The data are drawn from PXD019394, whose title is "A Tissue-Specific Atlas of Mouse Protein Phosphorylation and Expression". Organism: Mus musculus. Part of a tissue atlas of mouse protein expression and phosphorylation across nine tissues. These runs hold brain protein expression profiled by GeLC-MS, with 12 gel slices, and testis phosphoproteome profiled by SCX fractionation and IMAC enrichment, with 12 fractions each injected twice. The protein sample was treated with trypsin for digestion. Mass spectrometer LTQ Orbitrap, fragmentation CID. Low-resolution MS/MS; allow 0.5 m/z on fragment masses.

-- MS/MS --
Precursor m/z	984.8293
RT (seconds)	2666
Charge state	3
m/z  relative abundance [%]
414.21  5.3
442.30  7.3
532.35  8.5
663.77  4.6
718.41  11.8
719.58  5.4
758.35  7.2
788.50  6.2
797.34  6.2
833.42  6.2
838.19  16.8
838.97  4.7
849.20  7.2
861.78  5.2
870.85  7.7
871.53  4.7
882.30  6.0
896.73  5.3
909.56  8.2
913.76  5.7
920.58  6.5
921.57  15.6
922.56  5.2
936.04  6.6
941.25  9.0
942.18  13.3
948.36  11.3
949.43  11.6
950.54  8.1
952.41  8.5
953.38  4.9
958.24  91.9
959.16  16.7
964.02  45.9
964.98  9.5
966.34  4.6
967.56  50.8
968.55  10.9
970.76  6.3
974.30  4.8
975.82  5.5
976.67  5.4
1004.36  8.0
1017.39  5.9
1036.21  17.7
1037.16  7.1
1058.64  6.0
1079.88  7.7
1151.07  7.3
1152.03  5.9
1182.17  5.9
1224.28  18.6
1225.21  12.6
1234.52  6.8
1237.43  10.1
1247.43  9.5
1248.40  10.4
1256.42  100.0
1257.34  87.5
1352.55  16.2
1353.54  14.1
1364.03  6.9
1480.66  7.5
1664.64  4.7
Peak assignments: 921.57 -> y8, 1058.64 -> y9 +H, 952.41 -> y16^2, 1036.21 -> y18^2 +PA, 1256.42 -> y22^2, 838.19 -> y22^3, 941.25 -> y25^3 +PNV, 442.30 -> b4, 882.30 -> b8, 948.36 -> b17^2, 1182.17 -> b21^2, 414.21 -> a4, 1247.43 -> y22-18^2 or y22-17^2, 922.56 -> y8 iso1
Candidates, best first:
- MPNVPNTQPAIM[+15.9949]KPTEEHPAYTQITK | strong
Modifications: oxidation on M12
Calculated monoisotopic mass: 2951.4521 Da
Explained intensity: 26%
Protein: Secretory carrier-associated membrane protein 1 (Scamp1, Q8K021)
Measured neutral mass: 2951.466 Da
Residues whose order the peaks leave open: P2-V4, P5-Q8, P9-A10, I11-E17, P19-Y21, T22-K26